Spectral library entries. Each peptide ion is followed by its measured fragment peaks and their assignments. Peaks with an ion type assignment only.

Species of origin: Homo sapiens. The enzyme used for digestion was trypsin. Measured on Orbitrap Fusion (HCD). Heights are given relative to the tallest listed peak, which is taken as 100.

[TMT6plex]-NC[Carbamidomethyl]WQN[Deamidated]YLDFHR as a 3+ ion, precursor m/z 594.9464
101.071 10 immonium Q
110.071 54 immonium H
120.081 78 immonium F
136.076 100 immonium Y
159.092 57 immonium W
175.119 59 y1
230.170 37 cleaved tag
312.177 9 y2
344.212 21 b1
459.247 44 y3
476.250 24 a2
504.244 81 b2
557.247 8 y4-NH3
574.273 64 y4
662.331 15 a3
687.358 45 y5
690.322 32 b3
818.381 10 b4
850.420 36 y6
916.381 9 b5-NH3
933.409 62 b5
965.446 55 y7
1076.478 12 y8-NH3
1093.513 8 y8
Confidence in the match: confident

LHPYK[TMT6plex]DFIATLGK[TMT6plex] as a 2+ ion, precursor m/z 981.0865
110.071 2 immonium H
223.155 3 a2
230.170 10 cleaved tag
251.150 9 b2
376.275 6 y1
433.297 8 y2
546.381 5 y3
618.380 2 int(PYK[TMT6plex])
647.429 5 y4
718.466 9 y5
725.957 3 y9++
733.409 6 int(PYK[TMT6plex]D)
807.488 3 y10++
831.550 3 y6
840.528 1 a5
847.011 2 y11-H2O++
856.013 100 y11++
868.528 3 b5
880.476 3 int(PYK[TMT6plex]DF)
915.539 3 y12-H2O++
924.542 7 y12++
972.083 3 precursor-H2O++
978.619 10 y7
983.551 6 b6
993.560 4 int(PYK[TMT6plex]DFI)
1093.645 6 y8
1130.621 3 b7
1215.711 1 a8
1243.701 3 b8
1314.740 2 b9
1415.791 1 b10
1450.905 2 y9
1528.863 1 b11
1529.871 1 b11 13C
1585.885 1 b12
1613.973 2 y10
1711.017 7 y11
Confidence in the match: confident

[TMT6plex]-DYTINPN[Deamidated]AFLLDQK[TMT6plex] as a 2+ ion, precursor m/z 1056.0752
230.170 52 cleaved tag
345.197 32 b1
376.275 33 y1
480.266 9 a2
487.307 11 y2-NH3
504.334 70 y2
508.261 26 b2
581.316 12 a3
591.299 9 b3-H2O
609.308 64 b3
619.361 24 y3
638.362 8 y9++
657.365 4 int(PN[Deamidated]AFLL)
694.397 17 a4
704.381 11 b4-H2O
722.393 51 b4
732.445 20 y4
808.440 14 a5
819.411 4 b5-NH3
836.435 100 b5
845.527 14 y5
933.488 8 b6
992.601 19 y6
1030.499 3 b7-H2O
1031.492 4 b7-NH3
1047.063 7 precursor-H2O++
1047.566 30 precursor-NH3++
1048.514 50 b7
1063.635 79 y7
1119.557 8 b8
1161.641 5 y8-NH3
1178.660 34 y8
1257.697 11 y9-H2O
1266.627 8 b9
1275.716 87 y9
1372.734 7 y10-NH3
1379.703 5 b10
1389.760 16 y10
1502.840 6 y11
1603.893 7 y12
1607.816 15 b12
Confidence in the match: confident

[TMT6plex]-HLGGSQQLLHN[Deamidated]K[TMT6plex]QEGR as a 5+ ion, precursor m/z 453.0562
101.071 15 immonium Q
110.071 85 immonium H
158.092 11 y1-NH3
175.119 35 y1
184.118 14 b1++
216.098 6 int(SQ)
230.170 54 cleaved tag
232.140 19 y2
251.150 5 int(LH)
269.172 11 b3++
297.681 8 b4++
332.192 10 b5-H2O++
339.234 20 a1
341.197 9 b5++
366.867 10 y7+++
367.229 100 b1
396.221 16 b6-H2O++
405.227 30 b6++
423.753 59 y5++
460.743 7 b7-NH3++
469.256 26 b7++
472.754 7 y6-NH3++
480.314 8 b2
481.267 82 y6++
537.335 6 b3
540.791 6 y7-H2O++
541.287 8 y7-NH3++
549.797 79 y7++
594.357 10 b4
594.654 5 y14+++
606.339 35 y8++
615.366 5 int(K[TMT6plex]QE)
662.882 24 y9++
681.389 13 b5
718.400 11 y10-NH3++
726.910 8 y10++
809.448 15 b6
846.501 5 y5
961.529 6 y6
Confidence in the match: confident